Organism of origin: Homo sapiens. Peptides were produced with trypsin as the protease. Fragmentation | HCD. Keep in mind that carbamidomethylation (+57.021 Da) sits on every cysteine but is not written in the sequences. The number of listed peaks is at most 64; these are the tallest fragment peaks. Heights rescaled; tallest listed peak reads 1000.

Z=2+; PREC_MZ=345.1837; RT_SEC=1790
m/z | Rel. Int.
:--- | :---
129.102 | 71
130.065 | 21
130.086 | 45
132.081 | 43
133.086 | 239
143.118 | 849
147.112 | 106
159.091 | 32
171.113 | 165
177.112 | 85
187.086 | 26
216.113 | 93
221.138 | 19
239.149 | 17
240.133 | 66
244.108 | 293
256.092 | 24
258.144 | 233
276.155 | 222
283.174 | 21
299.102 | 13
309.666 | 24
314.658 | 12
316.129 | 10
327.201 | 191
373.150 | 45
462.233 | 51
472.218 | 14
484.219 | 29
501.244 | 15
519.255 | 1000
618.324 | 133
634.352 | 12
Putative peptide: AVGWEK (confidence 0.99)
Modifications: none; Formula: C32H48N8O9; Share of listed intensity explained: 81%
Peak labels: y1-H2O (129.102); y1-NH3 (130.086); a2 (143.118); y1 (147.112); immonium W (159.091); b2 (171.113); GW-CO internal (216.113); GW internal (244.108); y2-H2O (258.144); y2 (276.155); y5(2+) (309.666); WE internal (316.129); GWE internal (373.150); y3 (462.233); VGWE internal (472.218); y4-H2O (501.244); y4 (519.255); y5 (618.324)